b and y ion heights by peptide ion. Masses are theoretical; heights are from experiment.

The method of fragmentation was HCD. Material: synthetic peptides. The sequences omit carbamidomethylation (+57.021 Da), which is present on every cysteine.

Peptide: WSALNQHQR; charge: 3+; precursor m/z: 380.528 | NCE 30
mz:175.119 ab:0.320 "y1";
mz:220.622 ab:0.090 "y3(2+)";
mz:274.119 ab:0.020 "b2";
mz:284.651 ab:0.040 "y4(2+)";
mz:303.178 ab:0.620 "y2";
mz:341.673 ab:0.400 "y5(2+)";
mz:398.215 ab:0.470 "y6(2+)";
mz:433.733 ab:0.240 "y7(2+)";
mz:440.236 ab:0.800 "y3";
mz:477.249 ab:0.330 "y8(2+)";
mz:568.295 ab:0.450 "y4";
mz:682.338 ab:1.000 "y5";
mz:795.422 ab:0.320 "y6";
mz:866.459 ab:0.010 "y7"

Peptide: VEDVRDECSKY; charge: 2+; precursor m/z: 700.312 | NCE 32
mz:182.081 ab:0.150 "y1";
mz:229.118 ab:0.330 "b2";
mz:310.176 ab:0.280 "y2";
mz:344.145 ab:0.240 "b3";
mz:397.208 ab:0.130 "y3";
mz:422.196 ab:0.030 "b7(2+)";
mz:502.211 ab:0.030 "b8(2+)";
mz:528.743 ab:0.440 "y8(2+)";
mz:557.239 ab:0.070 "y4";
mz:586.256 ab:0.120 "y9(2+)";
mz:599.315 ab:0.090 "b5";
mz:609.775 ab:0.190 "b10(2+)";
mz:650.777 ab:0.080 "y10(2+)";
mz:714.342 ab:0.240 "b6";
mz:801.308 ab:0.030 "y6";
mz:843.384 ab:0.450 "b7";
mz:957.409 ab:0.090 "y7";
mz:1003.415 ab:0.600 "b8";
mz:1056.478 ab:0.110 "y8";
mz:1090.447 ab:1.000 "b9";
mz:1171.505 ab:0.270 "y9";
mz:1218.542 ab:0.120 "b10";
mz:1300.547 ab:0.100 "y10"

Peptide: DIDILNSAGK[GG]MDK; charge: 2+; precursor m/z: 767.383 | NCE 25
mz:147.113 ab:0.050 "y1";
mz:229.118 ab:0.240 "b2";
mz:262.140 ab:0.070 "y2";
mz:344.145 ab:0.970 "b3";
mz:393.180 ab:0.120 "y3";
mz:457.229 ab:0.630 "b4";
mz:482.729 ab:0.020 "y8(2+)";
mz:539.271 ab:0.070 "y9(2+)";
mz:570.313 ab:0.230 "b5";
mz:595.814 ab:0.110 "y10(2+)";
mz:635.318 ab:0.040 "y4";
mz:653.327 ab:0.260 "y11(2+)";
mz:684.356 ab:0.050 "b6";
mz:692.340 ab:0.250 "y5";
mz:709.869 ab:0.040 "y12(2+)";
mz:763.377 ab:0.250 "y6";
mz:771.388 ab:0.070 "b7";
mz:842.425 ab:0.020 "b8";
mz:850.409 ab:0.390 "y7";
mz:899.447 ab:0.020 "b9";
mz:964.452 ab:1.000 "y8";
mz:1077.536 ab:0.930 "y9";
mz:1141.585 ab:0.020 "b10";
mz:1190.620 ab:0.130 "y10";
mz:1272.625 ab:0.020 "b11";
mz:1305.647 ab:0.210 "y11";
mz:1387.652 ab:0.020 "b12"

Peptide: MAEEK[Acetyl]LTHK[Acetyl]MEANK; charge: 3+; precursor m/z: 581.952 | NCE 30
mz:147.113 ab:0.120 "y1";
mz:203.085 ab:0.380 "b2";
mz:261.156 ab:0.130 "y2";
mz:332.127 ab:0.080 "b3";
mz:332.193 ab:0.130 "y3";
mz:450.224 ab:0.060 "y7(2+)";
mz:461.170 ab:0.020 "b4";
mz:461.235 ab:0.080 "y4";
mz:500.748 ab:0.120 "y8(2+)";
mz:557.290 ab:0.110 "y9(2+)";
mz:576.790 ab:0.030 "b9(2+)";
mz:592.276 ab:0.100 "y5";
mz:642.342 ab:0.270 "y10(2+)";
mz:706.864 ab:0.350 "y11(2+)";
mz:762.381 ab:0.500 "y6";
mz:771.385 ab:0.800 "y12(2+)";
mz:806.904 ab:1.000 "y13(2+)";
mz:899.440 ab:0.120 "y7";
mz:1000.488 ab:0.160 "y8";
mz:1113.572 ab:0.090 "y9";
mz:1152.572 ab:0.050 "b9"

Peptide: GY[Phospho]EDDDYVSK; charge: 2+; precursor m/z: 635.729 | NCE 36
mz:147.113 ab:0.633 "y1";
mz:234.145 ab:0.939 "y2";
mz:301.058 ab:1.000 "b2";
mz:333.213 ab:0.367 "y3";
mz:430.101 ab:0.204 "b3";
mz:496.277 ab:0.184 "y4";
mz:611.304 ab:0.122 "y5";
mz:726.330 ab:0.122 "y6";
mz:775.182 ab:0.041 "b6";
mz:841.357 ab:0.347 "y7";
mz:970.400 ab:0.327 "y8"

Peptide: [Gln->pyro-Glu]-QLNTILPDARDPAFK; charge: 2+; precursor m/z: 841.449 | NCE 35
mz:147.113 ab:0.130 "y1";
mz:225.123 ab:0.090 "b2";
mz:294.181 ab:0.270 "y2";
mz:339.166 ab:0.350 "b3";
mz:365.218 ab:0.050 "y3";
mz:402.722 ab:0.040 "y7(2+)";
mz:440.214 ab:1.000 "b4";
mz:462.271 ab:0.550 "y4";
mz:508.762 ab:0.110 "y9(2+)";
mz:553.298 ab:0.120 "b5";
mz:565.304 ab:0.060 "y10(2+)";
mz:577.298 ab:0.020 "y5";
mz:666.382 ab:0.020 "b6";
mz:672.370 ab:0.010 "y12(2+)";
mz:733.399 ab:0.020 "y6";
mz:804.436 ab:0.670 "y7";
mz:919.463 ab:0.060 "y8";
mz:1016.516 ab:0.970 "y9";
mz:1105.600 ab:0.010 "b10";
mz:1129.600 ab:0.450 "y10";
mz:1220.627 ab:0.320 "b11";
mz:1242.684 ab:0.090 "y11";
mz:1388.717 ab:0.070 "b13";
mz:1535.785 ab:0.030 "b14"

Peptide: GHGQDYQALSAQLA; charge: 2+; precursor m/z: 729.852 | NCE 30
mz:195.088 ab:0.150 "b2";
mz:203.139 ab:0.530 "y2";
mz:331.198 ab:0.170 "y3";
mz:393.662 ab:0.120 "b7(2+)";
mz:429.180 ab:0.620 "b8(2+)";
mz:485.723 ab:0.400 "b9(2+)";
mz:495.195 ab:0.120 "b5";
mz:529.239 ab:0.410 "b10(2+)";
mz:564.757 ab:0.080 "b11(2+)";
mz:628.786 ab:0.140 "b12(2+)";
mz:658.258 ab:0.230 "b6";
mz:685.328 ab:0.210 "b13(2+)";
mz:786.317 ab:0.470 "b7";
mz:857.354 ab:0.920 "b8";
mz:970.438 ab:1.000 "b9";
mz:1057.470 ab:0.350 "b10";
mz:1128.507 ab:0.340 "b11";
mz:1256.565 ab:0.610 "b12"